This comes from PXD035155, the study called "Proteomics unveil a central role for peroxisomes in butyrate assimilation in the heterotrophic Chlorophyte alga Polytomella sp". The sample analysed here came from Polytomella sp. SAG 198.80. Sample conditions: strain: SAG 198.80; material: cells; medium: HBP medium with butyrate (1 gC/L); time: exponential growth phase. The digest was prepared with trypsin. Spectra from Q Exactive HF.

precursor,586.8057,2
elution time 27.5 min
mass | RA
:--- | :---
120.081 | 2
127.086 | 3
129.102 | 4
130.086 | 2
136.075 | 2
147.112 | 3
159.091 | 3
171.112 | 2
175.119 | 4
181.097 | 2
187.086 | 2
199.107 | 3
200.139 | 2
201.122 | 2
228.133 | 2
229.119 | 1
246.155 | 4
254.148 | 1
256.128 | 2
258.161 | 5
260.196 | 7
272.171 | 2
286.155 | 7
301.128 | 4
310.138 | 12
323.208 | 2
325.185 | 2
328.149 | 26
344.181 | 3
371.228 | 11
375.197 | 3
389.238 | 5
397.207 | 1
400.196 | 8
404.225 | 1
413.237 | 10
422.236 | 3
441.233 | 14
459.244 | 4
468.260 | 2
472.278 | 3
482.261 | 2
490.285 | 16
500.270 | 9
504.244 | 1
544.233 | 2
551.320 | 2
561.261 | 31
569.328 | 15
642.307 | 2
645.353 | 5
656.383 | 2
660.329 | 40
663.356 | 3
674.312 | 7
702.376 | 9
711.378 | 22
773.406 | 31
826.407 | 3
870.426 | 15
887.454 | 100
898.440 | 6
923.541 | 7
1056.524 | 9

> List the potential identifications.
VWNLVGEEAR (very strong, 99%)

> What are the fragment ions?
- 887.454: y8
- 660.329: y6
- 773.406: y7
- 561.261: y5
- 870.426: y8-NH3
- 400.196: b3
- 286.155: b2
- 258.161: a2
- 301.128: int(WN)
- 246.155: y2
- 175.119: y1
- 375.197: y3
- 159.091: imm. W
- 544.233: y5-NH3
- 228.133: int(NL)
- 200.139: int(NL-CO)
- 504.244: y4

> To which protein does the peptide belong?
Large ribosomal subunit protein uL15/eL18 domain-containing protein (PPAR00522_LOCUS15662, A0A7S0V6U2, Polytomella parva), residues 83 to 92.

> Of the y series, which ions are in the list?
y1, y2, y3, y4, y5, y6, y7 and y8.

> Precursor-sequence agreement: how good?
The error is -1.5 ppm relative to the theoretical m/z of 586.8066.

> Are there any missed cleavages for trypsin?
No.